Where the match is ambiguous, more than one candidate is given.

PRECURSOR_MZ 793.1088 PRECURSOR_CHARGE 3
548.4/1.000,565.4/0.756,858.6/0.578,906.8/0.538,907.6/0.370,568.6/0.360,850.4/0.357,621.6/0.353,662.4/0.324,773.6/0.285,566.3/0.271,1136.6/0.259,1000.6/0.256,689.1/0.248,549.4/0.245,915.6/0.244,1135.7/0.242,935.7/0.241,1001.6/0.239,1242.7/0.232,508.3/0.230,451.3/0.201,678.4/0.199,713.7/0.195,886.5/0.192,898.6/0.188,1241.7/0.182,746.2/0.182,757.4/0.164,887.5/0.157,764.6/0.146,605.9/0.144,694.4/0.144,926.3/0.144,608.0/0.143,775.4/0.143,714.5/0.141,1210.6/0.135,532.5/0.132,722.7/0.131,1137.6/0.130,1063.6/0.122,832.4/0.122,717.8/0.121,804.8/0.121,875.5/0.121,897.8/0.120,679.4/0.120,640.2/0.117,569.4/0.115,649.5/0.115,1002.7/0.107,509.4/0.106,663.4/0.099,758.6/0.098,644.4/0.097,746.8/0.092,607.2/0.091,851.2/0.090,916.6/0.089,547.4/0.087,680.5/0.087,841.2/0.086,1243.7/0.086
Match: (+304.21)-ITDQIGMFSFTGLNPK(+304.21)
ID confidence: 99%
Runners-up: -
Theoretical neutral mass: 2376.3008 Da
Error: +1.6 ppm
Matched intensity: 27%
Bond coverage: 8 of 15
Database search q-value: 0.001
Source protein: Aspartate aminotransferase, cytoplasmic (GOT1, P17174)
Taxon: Homo sapiens
Measured neutral mass: 2376.305 Da
Residues whose order the peaks leave open: I1-I5, G6-M7, S9-T11
Peak labels: y1 at 451.3, y2 at 548.4, y2 isotope at 549.4, b8^2 at 605.9, y3-H2O at 644.4, y3 at 662.4, y3 isotope at 663.4, b11^2 at 773.6, y4 at 775.4, y5 at 832.4, b13^2 at 858.6, b5 at 875.5, b7 at 1063.6, b8 at 1210.6

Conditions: Sample source (organism): Homo sapiens. Sample conditions: material: retina (macular punch inferior to fovea); mixed in multiplex: post-mortem interval 12 h and 18 h, 7 donors; fraction: high pH fraction 35% acetonitrile. The proteins had been digested by trypsin. MS instrument: Orbitrap Eclipse | fragmentation: CID. Fragment tolerance: 0.5 m/z.